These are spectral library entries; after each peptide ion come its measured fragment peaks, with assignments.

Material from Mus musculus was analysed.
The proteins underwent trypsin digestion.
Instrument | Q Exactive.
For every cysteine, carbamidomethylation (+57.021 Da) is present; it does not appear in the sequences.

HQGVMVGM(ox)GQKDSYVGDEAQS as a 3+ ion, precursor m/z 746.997
[
(101.070 274) "immonium Q",
(102.055 367) "immonium E",
(104.033 46),
(106.050 70) "y1",
(110.072 313) "immonium H",
(120.081 112),
(124.485 53),
(125.699 50),
(129.102 630),
(130.049 57),
(135.802 60),
(136.076 339) "immonium Y",
(145.836 73),
(159.092 53),
(173.055 59) "int(GD)",
(183.076 62),
(198.087 54),
(199.071 112),
(200.103 276) "int(AQ)",
(208.826 71),
(216.098 486) "y2-H2O",
(217.082 617) "y2-NH3",
(227.065 71) "int(DE-H2O)",
(234.108 316) "y2",
(239.161 83),
(240.133 92),
(244.130 58) "int(KD)",
(245.077 109) "int(DE)",
(249.098 72) "b2-NH3",
(266.124 234) "b2",
(270.109 69),
(287.136 66) "y3-H2O",
(288.119 121) "y3-NH3",
(302.097 261) "int(GDE)",
(342.128 246),
(373.133 99) "int(GDEA)",
(413.165 243),
(415.228 73),
(422.210 89) "b4",
(553.250 124) "b5",
(594.282 84),
(642.799 93) "b12++",
(652.323 530) "b6",
(655.821 70),
(712.045 82),
(745.122 95),
(752.826 95),
(759.337 25) "b14-NH3++",
(768.338 35),
(802.906 84),
(817.364 93) "b15++",
(817.875 217),
(827.916 83),
(867.404 105),
(871.903 106),
(877.481 91),
(883.924 80),
(967.916 259) "b18++",
(1003.931 102),
(1041.436 92),
(1516.663 253) "b14-H2O",
(1534.664 585) "b14",
(1805.790 999) "b17"
]
Match probability: 99%